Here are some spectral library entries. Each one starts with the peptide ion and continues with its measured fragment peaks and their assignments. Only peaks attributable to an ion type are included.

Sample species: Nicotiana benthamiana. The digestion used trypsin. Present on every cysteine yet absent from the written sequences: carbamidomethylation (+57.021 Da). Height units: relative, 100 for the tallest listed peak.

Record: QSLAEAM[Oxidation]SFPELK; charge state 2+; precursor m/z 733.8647
312.161 13 b3-NH3
383.186 20 b4-NH3
486.291 100 y4
511.242 6 b5-H2O
582.295 8 b6-H2O
633.353 29 y5
720.388 22 y6
725.348 23 prec-NH3²⁺
874.466 37 y8-CH4SO
938.459 24 y8
1049.510 18 y9-H2O
1067.517 34 y9
1120.544 13 y10-H2O
1138.544 7 y10
1143.536 10 b11-CH4SO
1207.540 2 b11
1251.644 4 y11
Match confidence: secure

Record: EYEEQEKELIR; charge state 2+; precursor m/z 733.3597
265.115 3 a2
288.200 4 y2
387.189 2 internal EKE
401.287 6 y3
422.152 10 b3
530.328 7 y4
533.181 3 b4-H2O
587.310 10 y9²⁺
658.429 3 y5
660.325 3 y10-NH3²⁺
679.257 2 b5
787.474 15 y6
808.299 2 b6
898.492 8 y7-NH3
915.520 20 y7
1044.570 10 y8
1173.607 10 y9
1291.603 2 b10
1336.669 19 y10
1465.723 100 prec
Match confidence: secure

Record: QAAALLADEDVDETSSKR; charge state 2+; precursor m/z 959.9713
214.118 5 internal AAA
254.110 6 b3-NH3
325.151 12 b4-NH3
327.201 9 internal AAAL
342.176 24 b4
438.235 18 b5-NH3
455.257 25 b5
477.281 7 y4
551.319 8 b6-NH3
568.343 21 b6
578.319 20 y5
622.358 7 b7-NH3
639.378 14 b7
676.307 5 y12²⁺
707.362 12 y6
732.853 4 y13²⁺
737.376 3 b8-NH3
816.396 5 y15-NH3²⁺
822.397 6 y7
895.938 5 y17²⁺
1165.530 12 y10
1280.572 22 y11
1351.597 12 y12
1352.609 12 y12+i
1464.704 13 y13
1648.787 20 y15
1918.937 100 prec
Match confidence: secure

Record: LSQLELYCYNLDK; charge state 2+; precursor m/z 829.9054
329.183 70 b3
571.313 35 b5
635.306 21 y5-NH3
812.364 33 y6
975.424 100 y7
1070.498 19 y8-H2O
1217.542 78 y9
1330.650 23 y10
1545.721 58 y12
Match confidence: secure